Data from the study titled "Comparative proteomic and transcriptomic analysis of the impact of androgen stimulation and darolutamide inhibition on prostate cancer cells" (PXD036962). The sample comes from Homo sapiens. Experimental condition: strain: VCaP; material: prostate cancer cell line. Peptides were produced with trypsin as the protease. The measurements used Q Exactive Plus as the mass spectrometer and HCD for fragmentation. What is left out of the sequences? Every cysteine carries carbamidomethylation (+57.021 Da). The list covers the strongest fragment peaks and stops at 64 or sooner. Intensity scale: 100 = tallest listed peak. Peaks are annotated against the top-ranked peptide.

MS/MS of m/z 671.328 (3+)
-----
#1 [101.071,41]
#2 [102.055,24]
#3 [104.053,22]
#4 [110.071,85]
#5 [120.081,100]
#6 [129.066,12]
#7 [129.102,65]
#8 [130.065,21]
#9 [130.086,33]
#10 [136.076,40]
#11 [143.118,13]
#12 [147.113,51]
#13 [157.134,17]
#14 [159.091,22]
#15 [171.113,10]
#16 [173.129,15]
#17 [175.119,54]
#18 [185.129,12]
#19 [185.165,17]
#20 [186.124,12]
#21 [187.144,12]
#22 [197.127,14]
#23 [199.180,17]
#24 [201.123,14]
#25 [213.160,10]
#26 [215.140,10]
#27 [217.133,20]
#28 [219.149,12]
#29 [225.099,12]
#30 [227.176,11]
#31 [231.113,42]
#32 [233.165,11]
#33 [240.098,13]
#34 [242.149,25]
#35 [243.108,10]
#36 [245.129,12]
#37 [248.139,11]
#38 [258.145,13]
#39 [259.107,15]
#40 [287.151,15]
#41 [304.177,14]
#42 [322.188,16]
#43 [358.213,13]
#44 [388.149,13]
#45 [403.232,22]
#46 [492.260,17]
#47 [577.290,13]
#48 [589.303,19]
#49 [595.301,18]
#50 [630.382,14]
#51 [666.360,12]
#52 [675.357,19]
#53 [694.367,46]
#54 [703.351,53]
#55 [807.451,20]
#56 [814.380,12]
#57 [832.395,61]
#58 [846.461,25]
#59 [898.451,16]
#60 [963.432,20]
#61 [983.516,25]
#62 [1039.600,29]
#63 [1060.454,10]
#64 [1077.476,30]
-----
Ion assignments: 175.119 (y1 +R) | 403.232 (y3 +VE) | 589.303 (y4 +W) | 703.351 (y5 +N) | 832.395 (y6 +E) | 963.432 (y7 +M) | 1077.476 (y8 +N) | 185.129 (b2 +LA) | 322.188 (b3 +H) | 595.301 (b5 +SW) | 694.367 (b6 +V) | 807.451 (b7 +L) | 814.380 (y6-H2O) | 1060.454 (y8-NH3) | 304.177 (b3-H2O) | 577.290 (b5-H2O) | 157.134 (a2) | 101.071 (Q immonium) | 102.055 (E immonium) | 104.053 (M immonium) | 110.071 (H immonium) | 159.091 (W immonium)
Candidate: LAHSWVLQNMENWVER, 0.90
Formula: C90H134N26O25S
Monoisotopic mass: 2010.9734 Da
Bond coverage: 12 of 15
Protein match: Ubiquitin carboxyl-terminal hydrolase 34 (USP34, Q70CQ2)
Protein's organism: Homo sapiens
Measured neutral mass: 2010.962 Da
Residues the ladder does not order: L1-A2, S4-W5, V14-E15